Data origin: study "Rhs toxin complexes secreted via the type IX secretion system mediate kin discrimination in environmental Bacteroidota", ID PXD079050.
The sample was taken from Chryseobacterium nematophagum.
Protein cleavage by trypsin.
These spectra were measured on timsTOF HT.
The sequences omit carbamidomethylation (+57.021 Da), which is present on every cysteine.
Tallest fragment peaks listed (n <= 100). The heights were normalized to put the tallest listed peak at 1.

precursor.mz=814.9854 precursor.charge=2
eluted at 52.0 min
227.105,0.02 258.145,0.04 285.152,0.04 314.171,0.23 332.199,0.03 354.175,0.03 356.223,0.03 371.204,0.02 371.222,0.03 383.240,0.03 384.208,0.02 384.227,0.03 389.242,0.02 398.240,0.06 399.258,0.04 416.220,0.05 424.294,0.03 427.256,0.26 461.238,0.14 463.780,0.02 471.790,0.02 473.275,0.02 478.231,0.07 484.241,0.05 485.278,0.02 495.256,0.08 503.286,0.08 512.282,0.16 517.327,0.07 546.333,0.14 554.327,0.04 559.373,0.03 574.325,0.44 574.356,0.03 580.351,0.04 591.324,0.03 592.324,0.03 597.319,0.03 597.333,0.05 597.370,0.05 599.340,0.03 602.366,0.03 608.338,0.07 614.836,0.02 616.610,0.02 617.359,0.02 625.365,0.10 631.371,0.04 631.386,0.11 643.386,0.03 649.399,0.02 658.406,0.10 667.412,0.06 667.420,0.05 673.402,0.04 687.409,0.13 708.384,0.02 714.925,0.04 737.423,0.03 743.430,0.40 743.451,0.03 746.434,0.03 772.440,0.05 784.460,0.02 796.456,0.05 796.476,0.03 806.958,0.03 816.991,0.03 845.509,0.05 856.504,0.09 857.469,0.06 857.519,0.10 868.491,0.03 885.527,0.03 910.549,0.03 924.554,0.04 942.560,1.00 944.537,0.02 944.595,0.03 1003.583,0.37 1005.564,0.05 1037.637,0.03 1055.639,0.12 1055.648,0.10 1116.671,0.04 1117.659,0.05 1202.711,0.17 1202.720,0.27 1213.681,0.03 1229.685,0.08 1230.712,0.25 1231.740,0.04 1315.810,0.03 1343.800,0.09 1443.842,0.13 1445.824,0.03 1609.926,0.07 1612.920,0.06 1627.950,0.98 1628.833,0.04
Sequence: AIEIFLPTLGGKLEK (confident, 99%)
Modifications: none | Calculated monoisotopic mass: 1627.9549 Da | Mass error: +0.8 ppm | Explained intensity: 36% | Cleavages seen: 9 of 14 | Organism: Chryseobacterium nematophagum | Precursor neutral mass: 1627.956 Da | Residues the ladder does not order: A1-E3, T8-L9, L13-K15
Assigned peaks: 942.560 = y9, 574.325 = b5, 427.256 = b4, 314.171 = b3, 1202.711 = y11, 546.333 = a5, 687.409 = b6, 658.406 = y12 2+, 1055.648 = y10, 503.286 = IEIF internal, 517.327 = y4, 845.509 = y8, 924.554 = y9-H2O, 399.258 = a4, 631.371 = y6, 258.145 = y2-H2O, 554.327 = PTLGGK internal, 371.222 = y3-H2O, 574.356 = y5, 1315.810 = y12, 1037.637 = y10-H2O, 784.460 = b7, 389.242 = y3, 471.790 = y9 2+, 649.399 = y12-H2O 2+